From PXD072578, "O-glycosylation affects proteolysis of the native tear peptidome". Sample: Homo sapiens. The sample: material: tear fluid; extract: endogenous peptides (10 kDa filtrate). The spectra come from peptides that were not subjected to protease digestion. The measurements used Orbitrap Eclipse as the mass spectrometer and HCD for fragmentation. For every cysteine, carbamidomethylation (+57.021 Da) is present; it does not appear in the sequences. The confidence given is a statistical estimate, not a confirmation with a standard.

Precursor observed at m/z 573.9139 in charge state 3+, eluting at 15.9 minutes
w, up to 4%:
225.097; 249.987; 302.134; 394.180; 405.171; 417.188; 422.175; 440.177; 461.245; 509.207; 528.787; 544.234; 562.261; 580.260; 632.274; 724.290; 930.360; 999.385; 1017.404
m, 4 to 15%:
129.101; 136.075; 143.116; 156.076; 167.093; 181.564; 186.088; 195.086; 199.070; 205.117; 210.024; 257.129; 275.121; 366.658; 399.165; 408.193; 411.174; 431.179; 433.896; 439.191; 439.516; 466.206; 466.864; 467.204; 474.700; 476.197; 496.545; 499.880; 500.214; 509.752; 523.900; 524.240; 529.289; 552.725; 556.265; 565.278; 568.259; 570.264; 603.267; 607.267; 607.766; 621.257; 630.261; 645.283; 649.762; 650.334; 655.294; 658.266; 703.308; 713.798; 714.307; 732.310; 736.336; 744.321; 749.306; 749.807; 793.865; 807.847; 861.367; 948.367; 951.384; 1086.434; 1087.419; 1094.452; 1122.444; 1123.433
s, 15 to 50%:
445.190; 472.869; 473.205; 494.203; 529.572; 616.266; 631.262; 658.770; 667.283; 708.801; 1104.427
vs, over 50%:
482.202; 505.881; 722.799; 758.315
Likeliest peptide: [Gln->pyro-Glu]-QSGTHHTESSSHGQAVS
Estimated probability: 99%
Modifications: cyclisation to pyroglutamate on the N-terminus
Monoisotopic mass: 1718.7245 Da
Precursor mass error: -2.7 ppm
Explained intensity: 45%
Bonds covered: 12 of 16
Precursor neutral mass: 1718.720 Da
Residues the ladder does not order: Q1-S2, G3-H5
Peak labels: 758.32 b15^2+; 722.80 b14^2+; 658.77 b13^2+; 494.20 b5; 631.26 b6; 1104.43 b11-H2O; 630.26 b12^2+; 466.21 a5; 807.85 b16^2+; 476.20 b5-H2O; 749.81 b15-NH3^2+; 603.27 a6; 1122.44 b11; 714.31 b7-H2O; 749.31 b15-H2O^2+; 431.18 b8^2+; 713.80 b14-H2O^2+; 649.76 b13-H2O^2+; 621.26 b12-H2O^2+; 195.09 HG internal; 205.12 y2; 732.31 b7; 474.70 b9^2+; 366.66 b7^2+; 552.73 b11-H2O^2+; 199.07 b2; 186.09 GQ internal; 399.17 SSSH internal; 948.37 b9; 1094.45 a11; 167.09 HG-CO internal; 1017.40 b10-H2O; 930.36 b9-H2O; 509.21 b10-H2O^2+; 422.18 b8-H2O^2+; 225.10 SH internal